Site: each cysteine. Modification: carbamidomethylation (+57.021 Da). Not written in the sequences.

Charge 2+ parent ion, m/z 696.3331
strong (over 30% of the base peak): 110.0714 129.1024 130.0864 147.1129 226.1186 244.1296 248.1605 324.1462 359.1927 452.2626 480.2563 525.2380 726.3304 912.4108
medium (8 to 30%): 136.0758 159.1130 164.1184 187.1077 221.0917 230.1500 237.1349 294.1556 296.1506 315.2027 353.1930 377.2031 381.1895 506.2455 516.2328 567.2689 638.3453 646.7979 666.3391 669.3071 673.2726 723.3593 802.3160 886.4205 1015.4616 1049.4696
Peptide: VSGVHWGYEETK
Posterior probability: 99%
Elemental formula: C63H90N16O20 | Monoisotopic mass: 1390.6517 Da | Error: -0.1 ppm | Explained intensity: 92% | Measured neutral mass: 1390.652 Da
What each peak is: Imm-H 110.0714 | y1-H2O 129.1024 | y1-NH3 130.0864 | Imm-Y 136.0758 | y1 147.1129 | a2 159.1130 | b2 187.1077 | GY internal 221.0917 | b3-H2O 226.1186 | y2-H2O 230.1500 | VH internal 237.1349 | b3 244.1296 | y2 248.1605 | GVH internal 294.1556 | HW-CO internal 296.1506 | HW internal 324.1462 | y3-H2O 359.1927 | y3 377.2031 | SGVH internal 381.1895 | a5 452.2626 | b5 480.2563 | y4 506.2455 | y8-H2O++ 516.2328 | y8++ 525.2380 | a6 638.3453 | y11++ 646.7979 | b6 666.3391 | y5 669.3071 | b7 723.3593 | y6 726.3304 | b8 886.4205 | y7 912.4108 | b9 1015.4616 | y8 1049.4696

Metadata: Sample details: run type: standard. Fragmentation type: HCD. No biological sample was used; the peptides were synthesised.